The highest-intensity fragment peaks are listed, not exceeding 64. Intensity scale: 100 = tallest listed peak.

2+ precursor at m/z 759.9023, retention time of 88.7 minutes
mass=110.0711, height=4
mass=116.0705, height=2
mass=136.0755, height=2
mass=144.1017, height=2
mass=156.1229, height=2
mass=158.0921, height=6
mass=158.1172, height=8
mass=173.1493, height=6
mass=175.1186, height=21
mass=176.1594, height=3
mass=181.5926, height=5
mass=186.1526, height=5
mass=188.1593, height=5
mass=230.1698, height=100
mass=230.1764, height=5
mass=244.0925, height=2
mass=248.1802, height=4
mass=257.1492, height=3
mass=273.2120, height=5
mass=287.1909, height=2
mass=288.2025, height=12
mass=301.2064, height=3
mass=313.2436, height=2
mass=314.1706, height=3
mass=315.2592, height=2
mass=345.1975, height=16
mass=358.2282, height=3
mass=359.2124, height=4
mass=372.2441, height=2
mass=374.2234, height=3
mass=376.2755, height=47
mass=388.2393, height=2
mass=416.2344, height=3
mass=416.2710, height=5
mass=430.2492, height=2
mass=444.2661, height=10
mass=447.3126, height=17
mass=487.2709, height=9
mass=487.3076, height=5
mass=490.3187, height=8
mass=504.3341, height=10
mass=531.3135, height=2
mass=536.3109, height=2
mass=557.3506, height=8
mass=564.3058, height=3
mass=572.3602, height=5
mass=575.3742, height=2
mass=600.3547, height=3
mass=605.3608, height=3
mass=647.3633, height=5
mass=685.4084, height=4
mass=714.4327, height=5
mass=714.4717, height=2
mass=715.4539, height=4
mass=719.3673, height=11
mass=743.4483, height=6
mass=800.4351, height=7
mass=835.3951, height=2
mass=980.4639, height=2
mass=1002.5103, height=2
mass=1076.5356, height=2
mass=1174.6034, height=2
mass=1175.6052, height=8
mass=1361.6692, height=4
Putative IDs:
1. (tmt)-DVLQDSNTELR, probability 99%
Modified residues: a TMT 6/10/11-plex tag on the N-terminus | Molecular formula: C60[13C]4H108N17[15N]O24 | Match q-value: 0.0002
Fragment annotation: 175.1186 -> y1, 288.2025 -> y2, 719.3673 -> y6, 1174.6034 -> y10, 345.1975 -> b1, 444.2661 -> b2, 557.3506 -> b3, 685.4084 -> b4, 800.4351 -> b5, 158.0921 -> y1-17, 416.2710 -> a2, 230.1698 -> intact tag

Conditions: Sample species: Sus scrofa domesticus. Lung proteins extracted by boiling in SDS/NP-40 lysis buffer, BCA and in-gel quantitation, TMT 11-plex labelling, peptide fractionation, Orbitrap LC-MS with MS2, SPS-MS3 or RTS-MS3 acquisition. Conditions of this sample: material: lung tissue; tmt mix: control and hydrogen sulfide inhalation lung samples; fraction: fraction 4. The digest was prepared with trypsin. Which instrument and fragmentation? Orbitrap Fusion Lumos and HCD.